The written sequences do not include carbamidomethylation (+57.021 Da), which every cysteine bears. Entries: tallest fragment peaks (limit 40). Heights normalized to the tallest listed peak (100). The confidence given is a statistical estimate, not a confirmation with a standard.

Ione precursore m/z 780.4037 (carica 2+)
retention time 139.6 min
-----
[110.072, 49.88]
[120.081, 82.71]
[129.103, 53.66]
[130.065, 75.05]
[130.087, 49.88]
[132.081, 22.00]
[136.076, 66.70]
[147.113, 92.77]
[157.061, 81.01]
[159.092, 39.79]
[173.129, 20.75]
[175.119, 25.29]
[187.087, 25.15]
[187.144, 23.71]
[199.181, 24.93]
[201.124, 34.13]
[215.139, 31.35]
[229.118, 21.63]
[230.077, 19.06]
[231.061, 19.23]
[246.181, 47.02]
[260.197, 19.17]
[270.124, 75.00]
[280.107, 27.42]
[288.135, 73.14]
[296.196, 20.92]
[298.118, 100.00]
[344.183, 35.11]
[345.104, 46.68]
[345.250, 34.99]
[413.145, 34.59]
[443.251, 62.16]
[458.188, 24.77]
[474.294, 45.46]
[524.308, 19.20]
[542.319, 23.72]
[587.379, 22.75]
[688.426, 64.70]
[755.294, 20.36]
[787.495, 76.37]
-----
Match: EWDDNIVTIEVVK 99%
Modifications: none | Elemental formula: C70H110N16O24 | Calculated mass: 1558.7879 Da | Precursor error: +3.2 ppm | Explained intensity: 63% | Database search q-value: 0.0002 | Protein: Phosphatidylcholine transfer protein (C06H2.2, Q17764) | Species: Caenorhabditis elegans | Measured neutral mass: 1558.793 Da
Fragment annotation:
m/z 129.103: y1-H2O
m/z 130.087: y1-NH3
m/z 147.113: y1
m/z 159.092: immonium W
m/z 173.129: internal-VT-CO
m/z 187.144: internal-TI-CO
m/z 201.124: internal-VT
m/z 215.139: internal-TI
m/z 229.118: internal-EV
m/z 230.077: internal-DN
m/z 231.061: internal-DD
m/z 246.181: y2
m/z 288.135: a2
m/z 298.118: b2-H2O
m/z 344.183: internal-TIE
m/z 345.104: internal-DDN
m/z 345.250: y3
m/z 413.145: b3-H2O
m/z 443.251: internal-VTIE
m/z 458.188: internal-DDNI
m/z 474.294: y4
m/z 587.379: y5
m/z 688.426: y6
m/z 755.294: b6-H2O
m/z 787.495: y7

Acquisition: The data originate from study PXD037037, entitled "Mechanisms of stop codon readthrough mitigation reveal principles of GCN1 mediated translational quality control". The study's record names Caenorhabditis elegans and Homo sapiens. Proteins were proteolysed with trypsin. These are HCD spectra acquired on Q Exactive HF.